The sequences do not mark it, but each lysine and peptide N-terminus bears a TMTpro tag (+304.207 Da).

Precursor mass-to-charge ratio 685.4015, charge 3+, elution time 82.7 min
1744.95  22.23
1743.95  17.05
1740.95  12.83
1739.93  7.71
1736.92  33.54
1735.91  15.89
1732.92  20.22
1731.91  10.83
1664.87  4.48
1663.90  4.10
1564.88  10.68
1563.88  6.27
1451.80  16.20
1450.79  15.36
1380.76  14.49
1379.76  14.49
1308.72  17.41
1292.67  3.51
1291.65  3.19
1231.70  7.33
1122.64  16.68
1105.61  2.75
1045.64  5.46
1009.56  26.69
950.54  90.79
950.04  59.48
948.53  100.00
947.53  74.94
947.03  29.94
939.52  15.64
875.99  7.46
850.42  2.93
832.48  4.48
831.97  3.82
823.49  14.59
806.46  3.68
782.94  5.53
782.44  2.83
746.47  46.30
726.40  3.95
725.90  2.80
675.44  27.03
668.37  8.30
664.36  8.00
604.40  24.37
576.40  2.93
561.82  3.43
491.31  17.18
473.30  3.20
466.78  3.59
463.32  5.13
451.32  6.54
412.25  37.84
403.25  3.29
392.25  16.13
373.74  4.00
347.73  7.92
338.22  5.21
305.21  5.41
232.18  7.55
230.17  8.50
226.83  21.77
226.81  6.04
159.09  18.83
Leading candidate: SVLAAWIADESKR
Conf.: confident, 99%
Modifications: only the fixed ones | Explained intensity: 40% | Measured neutral mass: 2053.183 Da | Stretches of unproven order: A8-D9, S11-R13
Assignments: imm. W (159.09), intact tag (305.21), y3^2 (347.73), b1 (392.25), y4-18^2 (403.25), y4^2 (412.25), a2 (463.32), b2-18 (473.30), b2 (491.31), y7^2 (561.82), a3 (576.40), b3 (604.40), b4 (675.44), y10^2 (725.90), y10^2 13C (726.40), b5 (746.47), y11^2 (782.44), y4-17 (806.46), y4 (823.49), y12^2 (831.97), y12^2 13C (832.48), y6 (1009.56), b7 (1045.64), y7-17 (1105.61), y7 (1122.64), b9 (1231.70), y8 (1308.72), y9 (1379.76), y9 13C (1380.76), y10 (1450.79), y10 13C (1451.80), y11 (1563.88), y11 13C (1564.88)

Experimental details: The proteins were cleaved with trypsin. The instrument was Orbitrap Fusion Lumos.